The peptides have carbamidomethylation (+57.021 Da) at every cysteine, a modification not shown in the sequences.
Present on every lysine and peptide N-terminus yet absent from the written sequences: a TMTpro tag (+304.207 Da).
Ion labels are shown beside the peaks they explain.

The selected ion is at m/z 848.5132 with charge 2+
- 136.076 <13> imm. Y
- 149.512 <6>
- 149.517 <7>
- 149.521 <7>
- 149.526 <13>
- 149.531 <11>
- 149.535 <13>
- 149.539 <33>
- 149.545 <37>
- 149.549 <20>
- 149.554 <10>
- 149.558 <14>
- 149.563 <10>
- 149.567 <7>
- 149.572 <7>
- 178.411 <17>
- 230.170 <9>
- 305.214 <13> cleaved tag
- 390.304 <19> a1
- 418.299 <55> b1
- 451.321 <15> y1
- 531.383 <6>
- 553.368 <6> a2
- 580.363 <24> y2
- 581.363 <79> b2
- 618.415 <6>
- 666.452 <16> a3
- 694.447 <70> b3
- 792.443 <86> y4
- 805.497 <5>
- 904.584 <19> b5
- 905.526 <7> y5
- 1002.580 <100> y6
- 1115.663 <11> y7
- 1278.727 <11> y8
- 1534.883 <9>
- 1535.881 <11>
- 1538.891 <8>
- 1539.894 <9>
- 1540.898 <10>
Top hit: IYIPLPDEK (99%)
Mods: only the fixed ones
Mass error: +0.9 ppm
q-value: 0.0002
From protein: Transitional endoplasmic reticulum ATPase (VCP, P55072)
Residues: 643-651
Organism: Homo sapiens
Neutral mass: 1695.012 Da
Residues whose order the peaks leave open: P6-D7

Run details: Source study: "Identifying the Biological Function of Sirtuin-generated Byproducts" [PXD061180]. The sample was obtained from Homo sapiens. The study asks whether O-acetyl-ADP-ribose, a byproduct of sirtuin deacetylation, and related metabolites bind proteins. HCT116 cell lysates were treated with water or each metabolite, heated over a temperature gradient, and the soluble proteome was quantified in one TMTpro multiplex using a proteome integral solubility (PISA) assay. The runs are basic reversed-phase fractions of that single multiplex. The sample: strain: HCT116; material: cell lysate; extract: soluble fraction after 48-58 °C heat gradient; multiplexed treatments: water control, O-acetyl-ADP-ribose, ADP-ribose, nicotinamide, NAD, AMP (1 mM each). Proteolysis was carried out with trypsin. The peptide ions were fragmented by HCD; the mass spectrometer was Orbitrap Fusion Lumos.